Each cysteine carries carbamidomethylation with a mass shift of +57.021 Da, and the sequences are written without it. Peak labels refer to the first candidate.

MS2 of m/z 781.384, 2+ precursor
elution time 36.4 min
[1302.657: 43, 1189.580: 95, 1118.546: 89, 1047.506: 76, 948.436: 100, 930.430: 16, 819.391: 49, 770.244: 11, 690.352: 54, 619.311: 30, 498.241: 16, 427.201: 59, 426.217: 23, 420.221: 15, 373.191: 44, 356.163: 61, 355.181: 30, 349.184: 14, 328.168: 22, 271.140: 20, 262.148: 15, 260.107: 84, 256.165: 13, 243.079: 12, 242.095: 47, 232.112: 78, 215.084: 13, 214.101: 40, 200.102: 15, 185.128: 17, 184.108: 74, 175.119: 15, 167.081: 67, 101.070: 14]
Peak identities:
948.436: y9
1189.580: y12
1118.546: y11
260.107: b2
232.112: a2
1047.506: y10
356.163: b3-NH3
427.201: b4-NH3
690.352: y7
819.391: y8
242.095: b2-H2O
373.191: b3
1302.657: y13
355.181: b3-H2O
619.311: y6
426.217: b4-H2O
271.140: internal AAQ
185.128: internal IA
498.241: b5-NH3
930.430: y9-H2O
262.148: y2
420.221: y4
175.119: y1
200.102: internal AQ
101.070: a1
349.184: y3
256.165: internal IAA
243.079: b2-NH3
Call: QMIAAVEEAAQASSR
Posterior probability: 99%
Modifications: none
Formula: C63H108N20O24S
Calculated mass: 1560.7566 Da
Explained intensity: 83%
Cleavages seen: 12 of 14
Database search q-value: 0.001
Residues the ladder does not order: Q1-M2, A10-Q11

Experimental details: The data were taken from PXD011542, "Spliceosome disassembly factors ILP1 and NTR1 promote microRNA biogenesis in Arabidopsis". Sample: Arabidopsis thaliana. GFP-Trap immunoprecipitation from flower extracts (4 h, 4 °C), short SDS-PAGE, in-gel reduction, alkylation and trypsin digestion; LC-MS/MS on LTQ Orbitrap Elite. The sample: material: flowers; genotype: ILP1-GFP transgenic; treatment: pull-down with ILP1-GFP bait; extract: GFP-Trap immunoprecipitate. Cleaved with trypsin. Peptides were fragmented with HCD and the spectra were recorded on LTQ Orbitrap Elite.